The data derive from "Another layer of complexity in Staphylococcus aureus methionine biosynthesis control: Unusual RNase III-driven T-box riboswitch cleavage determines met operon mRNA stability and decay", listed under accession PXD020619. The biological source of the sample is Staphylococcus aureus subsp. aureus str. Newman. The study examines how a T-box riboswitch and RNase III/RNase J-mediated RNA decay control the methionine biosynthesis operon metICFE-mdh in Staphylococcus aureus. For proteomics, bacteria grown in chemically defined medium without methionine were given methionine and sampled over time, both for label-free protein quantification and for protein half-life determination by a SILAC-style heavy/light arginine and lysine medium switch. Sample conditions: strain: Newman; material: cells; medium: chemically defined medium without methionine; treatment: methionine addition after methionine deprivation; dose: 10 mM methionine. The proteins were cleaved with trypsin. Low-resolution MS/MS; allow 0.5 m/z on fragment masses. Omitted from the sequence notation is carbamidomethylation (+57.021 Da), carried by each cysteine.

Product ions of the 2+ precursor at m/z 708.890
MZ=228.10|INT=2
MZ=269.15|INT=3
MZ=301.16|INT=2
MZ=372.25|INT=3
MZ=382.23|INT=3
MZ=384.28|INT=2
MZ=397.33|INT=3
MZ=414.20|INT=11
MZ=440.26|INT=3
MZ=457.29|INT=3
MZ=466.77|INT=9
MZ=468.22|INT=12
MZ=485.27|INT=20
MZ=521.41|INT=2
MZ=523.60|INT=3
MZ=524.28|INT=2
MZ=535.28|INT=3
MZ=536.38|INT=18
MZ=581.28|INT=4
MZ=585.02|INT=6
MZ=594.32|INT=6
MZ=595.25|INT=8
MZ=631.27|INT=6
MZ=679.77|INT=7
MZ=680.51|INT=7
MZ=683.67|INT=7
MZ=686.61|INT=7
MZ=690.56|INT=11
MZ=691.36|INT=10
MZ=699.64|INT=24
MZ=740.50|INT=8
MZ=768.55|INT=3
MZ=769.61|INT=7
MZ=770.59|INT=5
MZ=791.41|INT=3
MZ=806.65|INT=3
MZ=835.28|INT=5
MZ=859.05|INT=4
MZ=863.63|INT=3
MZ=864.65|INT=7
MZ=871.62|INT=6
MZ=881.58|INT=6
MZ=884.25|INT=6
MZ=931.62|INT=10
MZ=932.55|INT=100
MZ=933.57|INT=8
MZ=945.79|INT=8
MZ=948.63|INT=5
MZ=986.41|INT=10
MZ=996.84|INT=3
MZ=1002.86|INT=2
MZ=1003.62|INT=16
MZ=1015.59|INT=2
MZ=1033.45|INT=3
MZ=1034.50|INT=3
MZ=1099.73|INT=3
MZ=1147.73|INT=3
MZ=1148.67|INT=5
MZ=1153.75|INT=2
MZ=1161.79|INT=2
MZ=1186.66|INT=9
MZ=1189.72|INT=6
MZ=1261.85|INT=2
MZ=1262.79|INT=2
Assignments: [(269.15, "y2 +NK(+8)"), (536.38, "y5 +PAV"), (932.55, "y9"), (466.77, "y9++"), (1003.62, "y10 +A"), (1189.72, "y11 +W"), (228.10, "b2 +LN"), (414.20, "b3 +W"), (485.27, "b4 +A"), (881.58, "b8"), (1148.67, "b11 +PAV"), (1262.79, "b12 +N"), (397.33, "b3-NH3"), (468.22, "b4-NH3"), (457.29, "a4"), (740.50, "a7"), (699.64, "prec-H2O++"), (933.57, "y9 isotope")]
Match: LNWAPADIPAVNK(+8)
Confidence: 0.99
Calculated mass: 1415.7652 Da
Explained intensity: 54%
Bonds covered: 6 of 12
Protein: 8-oxo-dGTP diphosphatase (NWMN_2387, A0A0H3KAH9)
Residues: 113-125
Organism: Staphylococcus aureus
Precursor neutral mass: 1415.765 Da